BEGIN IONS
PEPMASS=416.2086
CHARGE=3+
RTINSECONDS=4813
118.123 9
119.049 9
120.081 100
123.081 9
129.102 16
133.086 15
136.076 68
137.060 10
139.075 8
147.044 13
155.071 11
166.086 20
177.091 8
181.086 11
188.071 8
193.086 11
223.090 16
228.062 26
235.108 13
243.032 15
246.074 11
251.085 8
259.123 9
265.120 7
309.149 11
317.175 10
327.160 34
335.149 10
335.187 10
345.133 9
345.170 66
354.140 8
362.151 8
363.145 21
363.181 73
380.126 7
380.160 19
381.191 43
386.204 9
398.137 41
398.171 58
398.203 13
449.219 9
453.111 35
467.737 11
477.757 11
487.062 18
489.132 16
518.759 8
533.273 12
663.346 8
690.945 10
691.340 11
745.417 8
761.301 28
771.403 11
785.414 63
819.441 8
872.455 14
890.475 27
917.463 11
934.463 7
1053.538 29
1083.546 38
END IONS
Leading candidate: YEREIKDFF [0.99]
Mods: none; Calculated monoisotopic mass: 1245.6030 Da; Precursor error: +0.8 ppm; Explained intensity: 25%; Backbone bonds with an ion: 8 of 8; Protein match: Exocyst complex component 1 (EXOC1, Q9NV70); Location: 418-426; Precursor neutral mass: 1245.604 Da
Interpreted peaks:
120.081 → Imm-F
136.076 → Imm-Y
166.086 → y1
265.120 → a2
335.187 → y5^2
449.219 → b3
467.737 → b7^2
477.757 → y7^2
533.273 → y8-H2O^2
663.346 → a5
691.340 → b5
819.441 → b6
934.463 → b7
1083.546 → y8

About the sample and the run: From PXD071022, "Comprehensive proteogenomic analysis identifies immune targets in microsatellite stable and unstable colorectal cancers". The biological source of the sample is Homo sapiens. Peptides analyzed as is, no protease digest. Spectrometer: Orbitrap Ascend.